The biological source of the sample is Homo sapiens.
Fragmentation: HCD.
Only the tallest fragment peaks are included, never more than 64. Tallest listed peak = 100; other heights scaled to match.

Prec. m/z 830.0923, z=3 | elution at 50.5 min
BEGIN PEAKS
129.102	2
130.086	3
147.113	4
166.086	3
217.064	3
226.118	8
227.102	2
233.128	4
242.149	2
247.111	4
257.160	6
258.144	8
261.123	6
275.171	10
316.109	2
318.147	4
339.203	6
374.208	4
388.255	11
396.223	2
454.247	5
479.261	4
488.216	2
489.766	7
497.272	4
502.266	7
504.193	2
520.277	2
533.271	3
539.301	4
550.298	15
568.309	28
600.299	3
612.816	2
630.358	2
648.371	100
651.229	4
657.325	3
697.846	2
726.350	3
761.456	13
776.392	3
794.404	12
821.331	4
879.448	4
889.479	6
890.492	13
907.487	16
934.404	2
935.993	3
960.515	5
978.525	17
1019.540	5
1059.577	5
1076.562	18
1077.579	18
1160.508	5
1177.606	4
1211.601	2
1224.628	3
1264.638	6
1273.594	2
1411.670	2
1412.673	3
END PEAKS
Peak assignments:
y(1) 147.113
y(2) 275.171
y(3) 388.255
y(5) 648.371
y(6) 761.456
y(7) 890.492
y(8) 1019.540
y(9) 1076.562
y(10) 1177.606
y(11) 1264.638
y(12) 1411.670
b(2) 226.118
b(3) 339.203
b(4) 396.223
b(5) 497.272
b(6) 568.309
b(8) 794.404
b(9) 907.487
b(10) 978.525
b(12) 1224.628
y(1)-H2O 129.102
y(1)-NH3 130.086
y(2)-H2O 257.160
y(2)-NH3 258.144
b(5)-H2O 479.261
b(6)-H2O 550.298
b(8)-H2O 776.392
b(9)-H2O 889.479
b(10)-H2O 960.515
b(11)-H2O 1059.577
int(PE) 227.102
int(PY-CO) 233.128
int(QL) 242.149
int(VM[+15.9949]) 247.111
int(PY) 261.123
int(AVM[+15.9949]) 318.147
int(IPY) 374.208
int(PYLQ) 502.266
int(PEIAVM[+15.9949]) 657.325
y(12) iso1 1412.673
Sequences that fit:
1. PQLGTAPEIAVM[+15.9949]STGEEIPYLQK 0.99
Calculated mass: 2487.2567 Da; Error: -0.7 ppm; Matched intensity: 81%; Backbone bonds with an ion: 19 of 22; Taxon: Homo sapiens; Observed mass: 2487.255 Da